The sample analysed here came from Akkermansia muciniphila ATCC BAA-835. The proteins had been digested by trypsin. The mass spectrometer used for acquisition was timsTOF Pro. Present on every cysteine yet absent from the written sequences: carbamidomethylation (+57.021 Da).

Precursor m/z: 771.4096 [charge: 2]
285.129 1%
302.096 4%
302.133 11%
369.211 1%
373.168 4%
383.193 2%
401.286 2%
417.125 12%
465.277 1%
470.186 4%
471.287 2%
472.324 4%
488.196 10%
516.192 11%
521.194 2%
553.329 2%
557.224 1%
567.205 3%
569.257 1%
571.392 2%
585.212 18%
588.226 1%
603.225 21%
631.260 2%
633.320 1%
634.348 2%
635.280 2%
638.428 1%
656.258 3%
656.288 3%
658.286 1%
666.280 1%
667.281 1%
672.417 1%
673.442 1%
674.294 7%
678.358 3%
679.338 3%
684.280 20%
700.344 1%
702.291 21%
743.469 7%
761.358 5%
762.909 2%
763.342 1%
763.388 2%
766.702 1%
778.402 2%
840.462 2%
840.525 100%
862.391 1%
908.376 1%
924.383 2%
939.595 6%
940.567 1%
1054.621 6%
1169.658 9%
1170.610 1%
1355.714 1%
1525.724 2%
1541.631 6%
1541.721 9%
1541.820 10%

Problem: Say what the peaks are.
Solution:
y3 +LIR 401.29
y4 +A 472.32
y5 +V 571.39
y7 +AT 743.47
y8 +P 840.53
y9 +V 939.60
y10 +D 1054.62
y11 +D 1169.66
y13 +DA 1355.71
y13 2+ 678.36
b3 +SVD 302.13
b4 +A 373.17
b5 +D 488.20
b6 +D 603.23
b7 +V 702.29
b5-H2O 470.19
b6-H2O 585.21
b7-H2O 684.28
a7 674.29
prec 1541.82
int DAD 302.10
int VPAT 369.21
int DVPA 383.19
int DADD 417.13
int PATVAL 553.33

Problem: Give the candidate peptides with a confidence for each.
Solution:
- SVDADDVPATVALIR 99%

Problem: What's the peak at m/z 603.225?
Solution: The ion observed at m/z 603.225 is b6. It represents the first 6 residues (SVDADD), charge 1+.

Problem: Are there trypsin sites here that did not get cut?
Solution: No, none.